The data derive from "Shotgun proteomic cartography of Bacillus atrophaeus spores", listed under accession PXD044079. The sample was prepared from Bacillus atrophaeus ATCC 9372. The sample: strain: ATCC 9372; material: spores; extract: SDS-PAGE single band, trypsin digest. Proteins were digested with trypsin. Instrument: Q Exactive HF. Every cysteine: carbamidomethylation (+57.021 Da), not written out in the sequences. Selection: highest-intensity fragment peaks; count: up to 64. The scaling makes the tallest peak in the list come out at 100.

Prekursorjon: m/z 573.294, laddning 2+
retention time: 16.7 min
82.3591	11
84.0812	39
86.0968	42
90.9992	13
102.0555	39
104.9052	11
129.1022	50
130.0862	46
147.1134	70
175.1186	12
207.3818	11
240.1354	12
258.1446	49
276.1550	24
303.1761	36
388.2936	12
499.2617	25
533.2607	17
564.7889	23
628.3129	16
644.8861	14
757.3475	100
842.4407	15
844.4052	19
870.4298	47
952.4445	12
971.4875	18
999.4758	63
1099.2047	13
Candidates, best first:
#1 VRQDEEIEK, 0.99
Theoretical neutral mass: 1144.5724 Da; Cleavages seen: 4 of 8; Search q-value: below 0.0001; Protein's organism: Bacillus atrophaeus
Annotation: immonium K-NH3 at 84.08, immonium L/I at 86.10, immonium E at 102.06, y1-H2O at 129.10, y1-NH3 at 130.09, y1 at 147.11, y2-H2O at 258.14, y2 at 276.16, b4 at 499.26, b6 at 757.35, a7 at 842.44, b7 at 870.43, b8 at 999.48